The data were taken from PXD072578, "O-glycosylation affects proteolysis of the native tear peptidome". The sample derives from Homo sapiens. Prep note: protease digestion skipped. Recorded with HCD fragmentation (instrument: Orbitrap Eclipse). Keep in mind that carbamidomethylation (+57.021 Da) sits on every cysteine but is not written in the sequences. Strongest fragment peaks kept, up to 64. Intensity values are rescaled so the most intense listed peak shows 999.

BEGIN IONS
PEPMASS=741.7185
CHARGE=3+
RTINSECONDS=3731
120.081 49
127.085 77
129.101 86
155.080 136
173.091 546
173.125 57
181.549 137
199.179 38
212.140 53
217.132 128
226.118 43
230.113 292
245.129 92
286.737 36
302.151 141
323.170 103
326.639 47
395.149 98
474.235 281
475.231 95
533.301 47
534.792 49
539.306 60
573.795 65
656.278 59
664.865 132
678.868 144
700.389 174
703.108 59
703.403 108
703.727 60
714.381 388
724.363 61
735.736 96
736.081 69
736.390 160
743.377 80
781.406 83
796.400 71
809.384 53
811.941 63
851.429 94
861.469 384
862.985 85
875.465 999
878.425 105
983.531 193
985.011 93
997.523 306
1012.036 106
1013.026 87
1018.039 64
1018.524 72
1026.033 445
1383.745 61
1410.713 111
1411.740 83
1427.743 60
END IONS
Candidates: {"[-17.0265]-QRGPRGPYPPGPLAPPQPFGPG": "fairly confident, 90%"}
Chemical formula: C104H151N29O26
Mass error: -2.2 ppm
Bond coverage: 6 of 21
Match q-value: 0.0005
Protein match: Submaxillary gland androgen-regulated protein 3B (SMR3B, P02814)
Species: Homo sapiens
Observed mass: 2222.134 Da
Order not fixed by the main ion series: Q1-G11, P12-L13, P15-Q17, P18-F19, P21-G22
Labelled peaks:
173.091	y2
230.113	y3
474.235	y5
796.400	y8
573.795	b11^2
678.868	b13^2
1427.743	b14
714.381	b14^2
875.465	b17^2
997.523	b19^2
1026.033	b20^2
155.080	y2-18
878.425	b8-17
1410.713	b14-17
217.132	int. PF-28
226.118	int. PQ
245.129	int. PF
302.151	int. PFG
323.170	int. PPQ
120.081	Imm-F